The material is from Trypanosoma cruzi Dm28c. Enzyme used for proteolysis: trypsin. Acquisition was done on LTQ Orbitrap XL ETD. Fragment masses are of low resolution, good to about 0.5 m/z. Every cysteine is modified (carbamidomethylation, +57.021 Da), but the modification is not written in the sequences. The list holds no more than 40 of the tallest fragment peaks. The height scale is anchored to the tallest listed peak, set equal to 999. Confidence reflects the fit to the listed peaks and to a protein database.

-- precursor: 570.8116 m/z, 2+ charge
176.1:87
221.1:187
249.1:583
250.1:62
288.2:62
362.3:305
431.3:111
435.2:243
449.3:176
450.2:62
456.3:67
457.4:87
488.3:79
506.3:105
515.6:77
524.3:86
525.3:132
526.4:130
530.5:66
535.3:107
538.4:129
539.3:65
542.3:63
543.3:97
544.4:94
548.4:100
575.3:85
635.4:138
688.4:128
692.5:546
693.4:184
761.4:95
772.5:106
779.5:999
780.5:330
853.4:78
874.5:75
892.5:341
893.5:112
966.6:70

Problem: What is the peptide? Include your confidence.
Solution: {"(pyro)-QHLSGSLFLR": 0.99}

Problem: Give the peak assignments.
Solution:
779.5  y7
249.1  b2
692.5  y6
892.5  y8
780.5  y7 M+1
362.3  b3
435.2  y3
221.1  a2
693.4  y6 M+1
449.3  b4
635.4  y5
688.4  b7-H2O
893.5  y8 M+1
431.3  b4-H2O
506.3  b5
548.4  y4
761.4  y7-H2O
575.3  b6-H2O
488.3  b5-H2O
853.4  b8
515.6  y9(2+)
874.5  y8-H2O
966.6  b9
530.5  y4-H2O
288.2  y2
450.2  b4 M+1

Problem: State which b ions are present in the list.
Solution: b2, b3, b4, b5, b8 and b9.